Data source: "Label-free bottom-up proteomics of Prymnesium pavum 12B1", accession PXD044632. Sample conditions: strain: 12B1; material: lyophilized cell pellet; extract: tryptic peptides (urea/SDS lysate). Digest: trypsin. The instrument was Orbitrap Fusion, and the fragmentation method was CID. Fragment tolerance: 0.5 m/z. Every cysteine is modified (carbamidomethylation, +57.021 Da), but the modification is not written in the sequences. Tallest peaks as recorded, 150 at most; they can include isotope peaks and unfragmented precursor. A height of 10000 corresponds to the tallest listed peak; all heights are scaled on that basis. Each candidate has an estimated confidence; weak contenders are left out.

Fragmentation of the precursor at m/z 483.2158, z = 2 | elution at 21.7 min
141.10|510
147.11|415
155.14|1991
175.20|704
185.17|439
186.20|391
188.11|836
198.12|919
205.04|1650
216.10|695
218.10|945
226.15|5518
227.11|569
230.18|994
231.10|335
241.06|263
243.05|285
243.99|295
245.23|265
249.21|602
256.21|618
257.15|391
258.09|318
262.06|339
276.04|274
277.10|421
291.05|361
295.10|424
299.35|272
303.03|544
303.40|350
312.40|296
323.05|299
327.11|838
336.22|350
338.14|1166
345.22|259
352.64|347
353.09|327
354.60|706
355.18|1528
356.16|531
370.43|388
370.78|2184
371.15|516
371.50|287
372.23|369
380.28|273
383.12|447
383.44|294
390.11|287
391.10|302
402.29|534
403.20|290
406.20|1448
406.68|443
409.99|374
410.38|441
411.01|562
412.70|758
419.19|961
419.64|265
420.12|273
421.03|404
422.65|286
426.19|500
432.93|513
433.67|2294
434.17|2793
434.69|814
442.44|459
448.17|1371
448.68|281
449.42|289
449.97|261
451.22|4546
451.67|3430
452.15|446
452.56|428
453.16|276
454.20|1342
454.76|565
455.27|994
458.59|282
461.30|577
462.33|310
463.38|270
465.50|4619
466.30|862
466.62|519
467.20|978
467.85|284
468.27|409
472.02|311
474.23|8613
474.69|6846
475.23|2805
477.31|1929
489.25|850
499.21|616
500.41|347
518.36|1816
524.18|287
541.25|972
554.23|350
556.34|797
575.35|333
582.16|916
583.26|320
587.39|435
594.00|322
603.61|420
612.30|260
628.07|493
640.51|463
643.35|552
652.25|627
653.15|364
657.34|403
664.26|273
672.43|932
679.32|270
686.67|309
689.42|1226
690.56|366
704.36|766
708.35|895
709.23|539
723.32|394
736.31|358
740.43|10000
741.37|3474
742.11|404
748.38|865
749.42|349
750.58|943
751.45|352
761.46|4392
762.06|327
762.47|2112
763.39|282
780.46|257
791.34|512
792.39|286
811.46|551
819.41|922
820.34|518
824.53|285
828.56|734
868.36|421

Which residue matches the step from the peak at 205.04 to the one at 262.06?
It works out to 57.02, which fits glycine (G) (residue mass 57.02).

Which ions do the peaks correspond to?
y1 (147.11), b2 (205.04), y2 (218.10), b3 (262.06), y3-NH3 (338.14), y3 (355.18), y3+i (356.16), b4 (448.17), parent-H2O²⁺ (474.23), y4 (518.36), y5 (704.36), b6 (748.38), b6+i (749.42), y6 (761.46), b7 (819.41), b7+i (820.34)

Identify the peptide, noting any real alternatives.
1. GM[+15.9949]GWYHAK (confidence 99%)

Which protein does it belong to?
Gfo/Idh/MocA-like oxidoreductase N-terminal domain-containing protein (AB1Y20_012097, A0AB34IR29), residues 80 to 87 (shared; other genes: 1).

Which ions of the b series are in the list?
b2, b3, b4, b6 and b7.

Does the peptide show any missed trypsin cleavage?
Missed sites: 0.